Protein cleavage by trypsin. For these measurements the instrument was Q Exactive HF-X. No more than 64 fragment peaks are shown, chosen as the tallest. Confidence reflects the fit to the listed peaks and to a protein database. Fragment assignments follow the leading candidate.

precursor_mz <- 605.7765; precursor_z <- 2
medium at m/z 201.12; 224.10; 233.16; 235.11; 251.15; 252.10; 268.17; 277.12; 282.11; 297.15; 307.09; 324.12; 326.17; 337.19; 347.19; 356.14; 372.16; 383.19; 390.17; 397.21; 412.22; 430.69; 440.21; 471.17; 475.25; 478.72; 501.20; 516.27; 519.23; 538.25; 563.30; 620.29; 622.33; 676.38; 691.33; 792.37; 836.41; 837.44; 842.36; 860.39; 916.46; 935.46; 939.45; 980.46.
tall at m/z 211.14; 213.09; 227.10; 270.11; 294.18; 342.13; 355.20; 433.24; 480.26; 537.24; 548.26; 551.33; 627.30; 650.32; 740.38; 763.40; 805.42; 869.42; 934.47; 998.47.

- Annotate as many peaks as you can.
  294.18 y2 +FK
480.26 y3 +W
627.30 y4 +M(+15.99)
740.38 y5 +I
869.42 y6 +E
998.47 y7 +E
548.26 y8 2+ +P
213.09 b2 +DP
342.13 b3 +E
471.17 b4 +E
563.30 y4-CH4SO
676.38 y5-CH4SO
805.42 y6-CH4SO
934.47 y7-CH4SO
980.46 y7-H2O
324.12 b3-H2O
372.16 int EIM(+15.99)-H2O
390.17 int EIM(+15.99)

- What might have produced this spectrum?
  DPEEIM(+15.99)WFK (0.99)

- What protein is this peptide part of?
  Peroxisomal acyl-coenzyme A oxidase 1 (Acox1, P07872), residues 81 to 89.

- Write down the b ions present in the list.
  b2, b3 and b4.